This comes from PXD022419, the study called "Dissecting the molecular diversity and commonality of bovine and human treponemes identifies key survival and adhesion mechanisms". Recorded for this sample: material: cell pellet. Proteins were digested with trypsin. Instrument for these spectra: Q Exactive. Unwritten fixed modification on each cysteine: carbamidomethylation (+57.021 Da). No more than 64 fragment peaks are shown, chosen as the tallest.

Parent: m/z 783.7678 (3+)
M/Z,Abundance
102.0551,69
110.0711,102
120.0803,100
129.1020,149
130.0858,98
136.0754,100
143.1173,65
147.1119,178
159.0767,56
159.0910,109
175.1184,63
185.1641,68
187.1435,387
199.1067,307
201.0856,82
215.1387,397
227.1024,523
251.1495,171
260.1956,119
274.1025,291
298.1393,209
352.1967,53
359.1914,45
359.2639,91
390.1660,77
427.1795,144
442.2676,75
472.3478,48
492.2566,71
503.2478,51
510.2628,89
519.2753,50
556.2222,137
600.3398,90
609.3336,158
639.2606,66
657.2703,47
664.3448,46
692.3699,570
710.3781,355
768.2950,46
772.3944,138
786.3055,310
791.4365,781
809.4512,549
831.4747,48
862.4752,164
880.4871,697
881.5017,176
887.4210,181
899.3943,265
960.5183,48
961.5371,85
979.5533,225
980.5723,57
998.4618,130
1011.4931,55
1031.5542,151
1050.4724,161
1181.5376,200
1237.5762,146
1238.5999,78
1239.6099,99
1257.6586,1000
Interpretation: IHTSAVTVAVLPEAEETEIVIK
Probability correct: 0.99
Other contenders: none
Mods: none | Chemical formula: C105H177N25O35 | Calculated monoisotopic mass: 2348.2839 Da | Precursor mass error: -1.0 ppm | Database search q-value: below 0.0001 | Measured neutral mass: 2348.282 Da
Ion assignments:
  147.1119 y_1
  260.1956 y_2
  359.2639 y_3
  472.3478 y_4
  831.4747 y_7
  960.5183 y_8
  1031.5542 y_9
  1257.6586 y_11
  251.1495 b_2
  352.1967 b_3
  510.2628 b_5
  609.3336 b_6
  710.3781 b_7
  809.4512 b_8
  880.4871 b_9
  979.5533 b_10
  129.1020 y_1-H2O
  130.0858 y_1-NH3
  492.2566 b_5-H2O
  692.3699 b_7-H2O
  791.4365 b_8-H2O
  862.4752 b_9-H2O
  961.5371 b_10-H2O
  159.0767 internal-SA
  199.1067 internal-PE-CO
  201.0856 internal-EA
  227.1024 internal-PE
  298.1393 internal-PEA
  359.1914 internal-TSAV
  427.1795 internal-PEAE
  556.2222 internal-PEAEE
  657.2703 internal-PEAEET
  102.0551 Imm-E
  110.0711 Imm-H